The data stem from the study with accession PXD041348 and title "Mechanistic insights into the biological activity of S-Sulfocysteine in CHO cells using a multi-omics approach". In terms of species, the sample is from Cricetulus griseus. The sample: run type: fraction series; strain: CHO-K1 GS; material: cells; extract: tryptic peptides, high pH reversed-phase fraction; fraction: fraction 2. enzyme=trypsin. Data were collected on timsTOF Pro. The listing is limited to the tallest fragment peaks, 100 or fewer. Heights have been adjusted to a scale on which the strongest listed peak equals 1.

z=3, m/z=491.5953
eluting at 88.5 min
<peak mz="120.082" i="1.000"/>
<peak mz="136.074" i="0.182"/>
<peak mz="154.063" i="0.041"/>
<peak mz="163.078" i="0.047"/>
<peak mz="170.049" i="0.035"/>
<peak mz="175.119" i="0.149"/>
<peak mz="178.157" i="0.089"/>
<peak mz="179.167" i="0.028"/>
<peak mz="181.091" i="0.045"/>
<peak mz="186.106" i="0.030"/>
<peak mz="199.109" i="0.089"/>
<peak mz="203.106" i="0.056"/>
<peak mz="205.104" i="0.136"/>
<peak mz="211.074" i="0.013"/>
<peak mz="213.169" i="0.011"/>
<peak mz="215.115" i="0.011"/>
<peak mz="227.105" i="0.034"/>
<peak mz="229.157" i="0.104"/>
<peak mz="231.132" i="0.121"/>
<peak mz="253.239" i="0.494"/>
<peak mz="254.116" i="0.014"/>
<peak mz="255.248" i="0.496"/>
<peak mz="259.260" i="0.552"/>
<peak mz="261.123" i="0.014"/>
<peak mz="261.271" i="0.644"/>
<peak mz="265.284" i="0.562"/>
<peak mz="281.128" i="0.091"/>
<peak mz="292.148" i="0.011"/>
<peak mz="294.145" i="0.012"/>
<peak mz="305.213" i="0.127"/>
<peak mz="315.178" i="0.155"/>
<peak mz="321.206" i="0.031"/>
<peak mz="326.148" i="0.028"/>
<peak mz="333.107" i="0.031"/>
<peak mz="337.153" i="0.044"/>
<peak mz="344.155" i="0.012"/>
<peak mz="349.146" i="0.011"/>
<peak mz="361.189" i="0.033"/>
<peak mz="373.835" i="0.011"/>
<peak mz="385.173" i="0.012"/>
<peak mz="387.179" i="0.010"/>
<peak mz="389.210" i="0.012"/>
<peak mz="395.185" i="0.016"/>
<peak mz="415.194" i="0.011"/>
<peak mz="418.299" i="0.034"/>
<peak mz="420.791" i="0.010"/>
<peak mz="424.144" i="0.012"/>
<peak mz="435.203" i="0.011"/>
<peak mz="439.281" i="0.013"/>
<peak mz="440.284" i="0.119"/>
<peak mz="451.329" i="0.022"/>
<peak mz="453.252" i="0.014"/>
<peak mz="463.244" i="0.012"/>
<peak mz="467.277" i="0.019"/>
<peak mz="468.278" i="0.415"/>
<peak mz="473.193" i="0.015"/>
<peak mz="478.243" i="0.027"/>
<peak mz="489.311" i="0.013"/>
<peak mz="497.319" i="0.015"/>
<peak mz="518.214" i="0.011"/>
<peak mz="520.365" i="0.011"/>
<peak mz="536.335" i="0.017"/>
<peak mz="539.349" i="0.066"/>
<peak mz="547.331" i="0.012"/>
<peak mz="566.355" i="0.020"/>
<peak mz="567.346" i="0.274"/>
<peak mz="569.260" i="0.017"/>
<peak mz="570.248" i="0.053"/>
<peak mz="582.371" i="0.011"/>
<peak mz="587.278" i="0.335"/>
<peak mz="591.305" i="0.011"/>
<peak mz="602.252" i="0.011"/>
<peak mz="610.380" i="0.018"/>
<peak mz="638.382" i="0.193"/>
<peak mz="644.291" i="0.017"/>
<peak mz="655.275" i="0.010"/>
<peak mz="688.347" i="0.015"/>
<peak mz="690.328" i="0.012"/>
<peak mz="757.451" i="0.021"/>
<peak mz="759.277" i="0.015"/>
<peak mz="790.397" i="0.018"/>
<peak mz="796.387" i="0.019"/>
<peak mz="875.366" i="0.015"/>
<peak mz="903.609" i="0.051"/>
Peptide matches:
1) [TMTpro]-YVAFTPEGER - 98%
Modifications: a TMTpro tag on the N-terminus
Molecular formula: C61[13C]7H102N14[15N]2O20
Calculated mass: 1471.7632 Da
Mass error: +0.6 ppm
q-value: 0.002
Peptide ends: one end was not made by the enzyme
Assignments: 120.082 [immonium F] | 468.278 [b1] | 587.278 [y5] | 567.346 [b2] | 638.382 [b3] | 136.074 [immonium Y] | 175.119 [y1] | 305.213 [whole tag] | 440.284 [a1] | 539.349 [a2] | 570.248 [y5-17] | 294.145 [y5^2] | 385.173 [int. TPEG] | 344.155 [y3-17]